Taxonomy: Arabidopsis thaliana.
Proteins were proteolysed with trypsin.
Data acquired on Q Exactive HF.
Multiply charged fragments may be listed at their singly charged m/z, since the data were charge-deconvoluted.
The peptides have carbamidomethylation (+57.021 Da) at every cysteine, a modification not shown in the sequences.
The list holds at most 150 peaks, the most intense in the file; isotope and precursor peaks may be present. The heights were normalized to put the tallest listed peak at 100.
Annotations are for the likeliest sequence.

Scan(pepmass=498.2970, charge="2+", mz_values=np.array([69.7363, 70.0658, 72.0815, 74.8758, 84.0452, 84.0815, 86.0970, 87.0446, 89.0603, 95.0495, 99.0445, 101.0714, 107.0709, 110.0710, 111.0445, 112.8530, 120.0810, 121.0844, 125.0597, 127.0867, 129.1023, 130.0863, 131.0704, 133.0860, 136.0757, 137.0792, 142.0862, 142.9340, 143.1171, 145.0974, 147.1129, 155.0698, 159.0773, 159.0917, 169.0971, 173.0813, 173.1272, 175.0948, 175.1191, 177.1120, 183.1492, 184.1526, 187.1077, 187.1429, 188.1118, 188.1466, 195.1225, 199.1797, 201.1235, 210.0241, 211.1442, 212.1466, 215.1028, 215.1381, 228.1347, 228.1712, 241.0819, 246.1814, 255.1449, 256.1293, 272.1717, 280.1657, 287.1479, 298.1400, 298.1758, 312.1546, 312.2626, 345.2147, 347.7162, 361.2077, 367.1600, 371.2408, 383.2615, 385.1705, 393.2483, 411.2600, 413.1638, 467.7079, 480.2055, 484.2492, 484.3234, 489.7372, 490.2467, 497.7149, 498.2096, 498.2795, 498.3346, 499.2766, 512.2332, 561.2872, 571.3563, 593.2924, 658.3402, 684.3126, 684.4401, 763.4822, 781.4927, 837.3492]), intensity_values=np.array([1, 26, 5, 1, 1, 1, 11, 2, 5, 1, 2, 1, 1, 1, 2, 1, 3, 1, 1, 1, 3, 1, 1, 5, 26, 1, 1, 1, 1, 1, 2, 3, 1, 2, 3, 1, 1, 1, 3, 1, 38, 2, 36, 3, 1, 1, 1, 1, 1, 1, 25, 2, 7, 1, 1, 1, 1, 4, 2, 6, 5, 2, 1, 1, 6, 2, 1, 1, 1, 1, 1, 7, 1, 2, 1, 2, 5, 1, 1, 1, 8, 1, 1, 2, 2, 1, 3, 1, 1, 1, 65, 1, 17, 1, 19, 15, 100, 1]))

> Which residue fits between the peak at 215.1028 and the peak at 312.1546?
Subtraction gives 97.0518, which matches the residue mass of proline (P) (97.0528).

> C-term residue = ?
R, arginine.

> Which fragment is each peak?
175.1191: y1 +R, 272.1717: y2 +P, 371.2408: y3 +V, 484.3234: y4 +I, 571.3563: y5 +S, 684.4401: y6 +L, 781.4927: y7 +P, 215.1028: b2 +DV, 312.1546: b3 +P, 255.1449: y2-NH3, 763.4822: y7-H2O, 187.1077: a2, 173.1272: int. LS-CO, 183.1492: int. PL-CO, 201.1235: int. LS, 211.1442: int. PL, 280.1657: int. PLS-H2O, 298.1758: int. PLS, 411.2600: int. PLSI, 70.0658: imm P, 72.0815: imm V, 86.0970: imm L/I, 184.1526: int. PL-CO isotope, 188.1118: a2 isotope, 212.1466: int. PL isotope

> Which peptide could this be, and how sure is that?
DVPLSIVPR [confident, 99%]